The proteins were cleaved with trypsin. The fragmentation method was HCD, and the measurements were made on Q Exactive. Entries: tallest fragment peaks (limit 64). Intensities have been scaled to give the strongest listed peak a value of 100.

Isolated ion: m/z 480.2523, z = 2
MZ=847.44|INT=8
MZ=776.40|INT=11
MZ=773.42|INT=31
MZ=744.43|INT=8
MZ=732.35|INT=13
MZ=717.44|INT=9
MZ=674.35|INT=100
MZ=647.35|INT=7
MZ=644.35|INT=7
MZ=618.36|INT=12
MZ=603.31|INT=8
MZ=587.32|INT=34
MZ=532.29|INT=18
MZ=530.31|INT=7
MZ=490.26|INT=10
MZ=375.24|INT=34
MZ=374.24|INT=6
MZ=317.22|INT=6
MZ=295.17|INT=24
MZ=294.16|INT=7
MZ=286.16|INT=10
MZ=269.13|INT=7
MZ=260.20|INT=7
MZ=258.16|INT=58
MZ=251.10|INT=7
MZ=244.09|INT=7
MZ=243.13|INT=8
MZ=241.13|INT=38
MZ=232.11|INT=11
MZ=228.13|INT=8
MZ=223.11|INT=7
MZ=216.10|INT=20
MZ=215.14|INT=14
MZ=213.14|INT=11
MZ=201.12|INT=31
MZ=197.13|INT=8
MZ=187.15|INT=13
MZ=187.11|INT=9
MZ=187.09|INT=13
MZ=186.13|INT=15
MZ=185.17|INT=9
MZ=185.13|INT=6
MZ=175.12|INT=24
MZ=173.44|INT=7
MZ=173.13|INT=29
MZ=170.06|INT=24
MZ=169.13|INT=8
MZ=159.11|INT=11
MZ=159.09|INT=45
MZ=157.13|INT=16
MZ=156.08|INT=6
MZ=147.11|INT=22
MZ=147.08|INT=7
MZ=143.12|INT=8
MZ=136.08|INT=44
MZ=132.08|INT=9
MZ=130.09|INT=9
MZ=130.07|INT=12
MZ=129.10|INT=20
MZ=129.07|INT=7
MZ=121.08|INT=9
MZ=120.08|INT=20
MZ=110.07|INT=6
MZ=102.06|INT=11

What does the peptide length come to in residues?
A total of 8 residues.

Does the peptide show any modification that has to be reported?
Negative.

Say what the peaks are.
175.12 [y1 +R], 375.24 [y3 +SI], 490.26 [y4 +D], 587.32 [y5 +P], 294.16 [y5^2], 674.35 [y6 +S], 773.42 [y7 +V], 286.16 [b2 +WV], 258.16 [a2], 159.09 [imm. W]

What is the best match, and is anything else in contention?
WVSPDSIR
Certainty: 99%

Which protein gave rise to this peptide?
Uncharacterized protein (At5g24460, A0A654G3Z0), residues 292 to 299; the same sequence is also encoded elsewhere (other genes: 1).

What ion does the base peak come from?
The signal at m/z 674.35 is annotated y6: the last 6 residues (SPDSIR), charge 1+.

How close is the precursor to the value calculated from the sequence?
Calculated m/z: 480.2509; error: +2.9 ppm.